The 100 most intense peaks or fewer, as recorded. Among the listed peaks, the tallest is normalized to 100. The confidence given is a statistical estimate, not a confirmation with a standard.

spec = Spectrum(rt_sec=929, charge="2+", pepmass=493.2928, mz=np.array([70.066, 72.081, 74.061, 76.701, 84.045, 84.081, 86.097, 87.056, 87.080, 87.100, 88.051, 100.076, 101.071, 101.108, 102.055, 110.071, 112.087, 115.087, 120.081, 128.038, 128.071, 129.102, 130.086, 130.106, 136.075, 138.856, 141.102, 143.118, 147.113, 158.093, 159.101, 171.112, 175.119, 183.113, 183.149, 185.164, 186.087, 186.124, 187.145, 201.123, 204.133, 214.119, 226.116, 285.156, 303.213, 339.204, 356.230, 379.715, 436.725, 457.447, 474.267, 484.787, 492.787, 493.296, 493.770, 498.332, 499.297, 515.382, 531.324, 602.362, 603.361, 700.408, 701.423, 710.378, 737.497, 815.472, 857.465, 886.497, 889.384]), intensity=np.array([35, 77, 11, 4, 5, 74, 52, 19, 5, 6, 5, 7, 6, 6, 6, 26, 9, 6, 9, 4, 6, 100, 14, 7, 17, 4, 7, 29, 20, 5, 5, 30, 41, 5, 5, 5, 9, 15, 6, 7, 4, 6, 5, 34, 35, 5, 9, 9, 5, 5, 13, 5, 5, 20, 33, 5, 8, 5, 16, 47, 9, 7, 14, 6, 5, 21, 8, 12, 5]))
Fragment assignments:
147.113,y1
303.213,y2
531.324,y4
602.362,y5
701.423,y6
815.472,y7
886.497,y8
171.112,b2
285.156,b3
129.102,y1-H2O
130.086,y1-NH3
143.118,a2
158.093,AN-CO internal
186.087,AN internal
186.124,NV-CO internal
214.119,NV internal
72.081,imm(V)
84.081,imm(K-NH3)
86.097,imm(L/I)
87.056,imm(N)
101.108,imm(K)
112.087,imm(R-NH3)
87.100,imm(L/I)+i
130.106,y1-H2O+i
603.361,y5+i
What it could be:
1. VANVAIDRK (very high)
Mods: none
Theoretical neutral mass: 984.5716 Da
Intensity explained: 62%
Bond coverage: 7 of 8
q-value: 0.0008
Protein match: Large ribosomal subunit protein bL20 (rplT, E6MF00)
Observed mass: 984.571 Da

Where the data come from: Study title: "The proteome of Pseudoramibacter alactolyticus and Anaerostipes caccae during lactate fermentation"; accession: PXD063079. Species in the dataset: Anaerostipes caccae and Pseudoramibacter alactolyticus. enzyme=trypsin. The mass spectrometer used was Q Exactive, with HCD as the fragmentation method.